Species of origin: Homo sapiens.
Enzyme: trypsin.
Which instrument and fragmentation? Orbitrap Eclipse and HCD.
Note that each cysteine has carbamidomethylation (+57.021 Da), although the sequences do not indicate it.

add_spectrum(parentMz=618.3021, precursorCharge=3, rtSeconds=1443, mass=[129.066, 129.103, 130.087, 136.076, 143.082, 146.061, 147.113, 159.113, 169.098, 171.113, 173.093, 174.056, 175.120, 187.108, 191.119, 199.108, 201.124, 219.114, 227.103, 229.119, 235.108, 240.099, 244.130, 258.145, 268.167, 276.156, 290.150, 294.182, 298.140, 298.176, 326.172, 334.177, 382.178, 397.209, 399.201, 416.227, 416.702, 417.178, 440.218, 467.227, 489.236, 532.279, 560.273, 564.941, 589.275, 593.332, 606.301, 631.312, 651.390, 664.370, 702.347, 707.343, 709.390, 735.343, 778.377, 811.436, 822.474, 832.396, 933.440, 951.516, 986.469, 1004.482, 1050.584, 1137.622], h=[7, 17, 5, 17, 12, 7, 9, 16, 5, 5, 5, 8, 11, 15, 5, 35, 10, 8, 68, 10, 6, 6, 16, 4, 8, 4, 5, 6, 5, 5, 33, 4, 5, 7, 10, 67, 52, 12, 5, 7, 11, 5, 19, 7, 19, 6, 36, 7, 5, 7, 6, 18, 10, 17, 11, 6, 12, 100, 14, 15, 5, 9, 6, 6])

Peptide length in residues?
A total of 17 residues.

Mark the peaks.
y1 +R	175.12
y4 +PGS	416.23
y5 +W[+3.9949]	606.30
y6 +E	735.34
y7 +P	832.40
y7++	416.70
y8 +T	933.44
y8++	467.23
y9 +A	1004.48
b2 +AA	143.08
b6	631.31
b7 +A	702.35
y4-NH3	399.20
y5-NH3	589.28
y9-H2O	986.47
int. AP	169.10
int. TP-CO	171.11
int. AT	173.09
int. AF-CO	191.12
int. TP	199.11
int. EV-CO	201.12
int. AF	219.11
int. PE	227.10
int. EV	229.12
int. YA	235.11
int. AFA	290.15
int. APE	298.14
int. PEV	326.17
int. VYA	334.18
int. YAF	382.18
int. APEV	397.21
int. PEW[+3.9949]	417.18
int. PEVY	489.24
int. PEVYA	560.27
int. PEVYAF	707.34
immonium Y	136.08

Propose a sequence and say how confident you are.
AAPEVYAFATPEW[+3.9949]PGSR (probable, 90%)

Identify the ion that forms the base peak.
The peak at m/z 832.396 comes from y7, that is, the last 7 residues (PEWPGSR), charge 1+.